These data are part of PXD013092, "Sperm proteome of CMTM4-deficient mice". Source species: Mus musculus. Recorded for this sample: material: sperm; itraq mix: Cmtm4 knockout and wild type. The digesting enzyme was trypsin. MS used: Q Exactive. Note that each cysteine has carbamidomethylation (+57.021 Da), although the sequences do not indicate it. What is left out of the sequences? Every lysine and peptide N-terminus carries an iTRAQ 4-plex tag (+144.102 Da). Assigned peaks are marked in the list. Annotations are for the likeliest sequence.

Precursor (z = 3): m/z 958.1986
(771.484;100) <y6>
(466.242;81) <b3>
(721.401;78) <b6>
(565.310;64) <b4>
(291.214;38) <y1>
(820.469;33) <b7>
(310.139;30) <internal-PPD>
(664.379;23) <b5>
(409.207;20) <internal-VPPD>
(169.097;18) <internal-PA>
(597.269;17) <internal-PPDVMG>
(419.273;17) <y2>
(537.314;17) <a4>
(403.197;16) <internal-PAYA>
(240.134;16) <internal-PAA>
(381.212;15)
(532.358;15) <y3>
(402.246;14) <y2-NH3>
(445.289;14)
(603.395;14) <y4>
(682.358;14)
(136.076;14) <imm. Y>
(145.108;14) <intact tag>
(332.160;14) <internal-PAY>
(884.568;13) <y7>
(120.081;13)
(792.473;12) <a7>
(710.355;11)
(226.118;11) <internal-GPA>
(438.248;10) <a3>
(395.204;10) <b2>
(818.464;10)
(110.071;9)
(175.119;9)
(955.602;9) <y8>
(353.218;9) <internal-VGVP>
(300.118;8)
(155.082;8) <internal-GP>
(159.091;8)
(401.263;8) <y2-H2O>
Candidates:
* SYAVVGVPPDVMGIGPAYAIPAALQK (confidence 99%)
PTMs: only the fixed ones | Calculated mass: 2871.5812 Da | Precursor error: -2.5 ppm | Share of listed intensity explained: 87% | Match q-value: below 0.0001 | Measured neutral mass: 2871.574 Da | Order not fixed by the main ion series: S1-Y2, P8-Y18, P21-A22